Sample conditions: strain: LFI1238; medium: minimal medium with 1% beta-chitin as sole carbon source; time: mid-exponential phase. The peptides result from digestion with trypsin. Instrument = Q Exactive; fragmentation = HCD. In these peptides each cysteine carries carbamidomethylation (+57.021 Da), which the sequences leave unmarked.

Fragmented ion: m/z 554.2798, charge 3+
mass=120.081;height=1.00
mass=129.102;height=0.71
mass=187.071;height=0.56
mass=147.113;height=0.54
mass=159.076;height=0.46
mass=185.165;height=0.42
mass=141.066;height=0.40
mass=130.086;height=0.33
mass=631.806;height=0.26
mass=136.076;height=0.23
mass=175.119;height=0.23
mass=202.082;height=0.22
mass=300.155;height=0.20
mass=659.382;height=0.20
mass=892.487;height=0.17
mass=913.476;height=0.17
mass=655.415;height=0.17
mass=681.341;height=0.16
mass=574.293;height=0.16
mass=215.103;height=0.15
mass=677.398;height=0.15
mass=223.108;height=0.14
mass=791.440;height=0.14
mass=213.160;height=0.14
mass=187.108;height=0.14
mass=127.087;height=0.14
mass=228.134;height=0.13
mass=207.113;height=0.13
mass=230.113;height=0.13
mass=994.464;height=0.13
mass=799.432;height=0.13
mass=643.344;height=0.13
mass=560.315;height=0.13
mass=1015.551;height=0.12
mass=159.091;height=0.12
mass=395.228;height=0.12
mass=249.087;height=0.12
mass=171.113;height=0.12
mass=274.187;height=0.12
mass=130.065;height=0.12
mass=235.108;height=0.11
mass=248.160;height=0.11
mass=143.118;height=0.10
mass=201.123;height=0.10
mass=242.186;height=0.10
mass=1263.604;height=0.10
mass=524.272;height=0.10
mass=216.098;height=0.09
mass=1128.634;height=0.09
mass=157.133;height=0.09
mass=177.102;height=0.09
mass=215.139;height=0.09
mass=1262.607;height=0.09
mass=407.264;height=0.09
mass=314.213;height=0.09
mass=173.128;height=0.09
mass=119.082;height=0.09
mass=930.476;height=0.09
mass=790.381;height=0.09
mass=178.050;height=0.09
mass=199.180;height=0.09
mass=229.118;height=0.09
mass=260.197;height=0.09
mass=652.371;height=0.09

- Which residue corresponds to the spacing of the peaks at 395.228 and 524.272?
  The two peaks differ by 129.044; this matches glutamate (E), residue mass 129.043.

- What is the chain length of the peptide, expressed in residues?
  A total of 14 residues.

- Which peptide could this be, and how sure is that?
  GEIVDSFNFKEFTK 0.99

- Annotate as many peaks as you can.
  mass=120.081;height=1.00 immonium F
mass=129.102;height=0.71 y1-H2O
mass=187.071;height=0.56 b2
mass=147.113;height=0.54 y1
mass=159.076;height=0.46 a2
mass=185.165;height=0.42 ?
mass=141.066;height=0.40 ?
mass=130.086;height=0.33 y1-NH3
mass=631.806;height=0.26 y10²⁺
mass=136.076;height=0.23 ?
mass=175.119;height=0.23 ?
mass=202.082;height=0.22 ?
mass=300.155;height=0.20 b3
mass=659.382;height=0.20 ?
mass=892.487;height=0.17 ?
mass=913.476;height=0.17 y7
mass=655.415;height=0.17 ?
mass=681.341;height=0.16 y11²⁺
mass=574.293;height=0.16 y9²⁺
mass=215.103;height=0.15 ?
mass=677.398;height=0.15 ?
mass=223.108;height=0.14 ?
mass=791.440;height=0.14 ?
mass=213.160;height=0.14 ?
mass=187.108;height=0.14 ?
mass=127.087;height=0.14 ?
mass=228.134;height=0.13 ?
mass=207.113;height=0.13 ?
mass=230.113;height=0.13 ?
mass=994.464;height=0.13 ?
mass=799.432;height=0.13 y6
mass=643.344;height=0.13 ?
mass=560.315;height=0.13 ?
mass=1015.551;height=0.12 ?
mass=159.091;height=0.12 ?
mass=395.228;height=0.12 y3
mass=249.087;height=0.12 ?
mass=171.113;height=0.12 ?
mass=274.187;height=0.12 ?
mass=130.065;height=0.12 ?
mass=235.108;height=0.11 ?
mass=248.160;height=0.11 y2
mass=143.118;height=0.10 ?
mass=201.123;height=0.10 ?
mass=242.186;height=0.10 ?
mass=1263.604;height=0.10 y10 13C
mass=524.272;height=0.10 y4
mass=216.098;height=0.09 ?
mass=1128.634;height=0.09 ?
mass=157.133;height=0.09 ?
mass=177.102;height=0.09 ?
mass=215.139;height=0.09 ?
mass=1262.607;height=0.09 y10
mass=407.264;height=0.09 ?
mass=314.213;height=0.09 ?
mass=173.128;height=0.09 ?
mass=119.082;height=0.09 ?
mass=930.476;height=0.09 ?
mass=790.381;height=0.09 ?
mass=178.050;height=0.09 ?
mass=199.180;height=0.09 ?
mass=229.118;height=0.09 ?
mass=260.197;height=0.09 ?
mass=652.371;height=0.09 y5

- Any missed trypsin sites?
  1 left uncut: after K10.

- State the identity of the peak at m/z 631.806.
  Peak m/z 631.806 -> y10²⁺: the last 10 residues (DSFNFKEFTK), charge 2+.

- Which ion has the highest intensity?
  The peak at m/z 120.081 is assigned to immonium F, which represents the immonium ion of phenylalanine.

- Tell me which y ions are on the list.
  y1, y2, y3, y4, y5, y6, y7, y9, y10 and y11.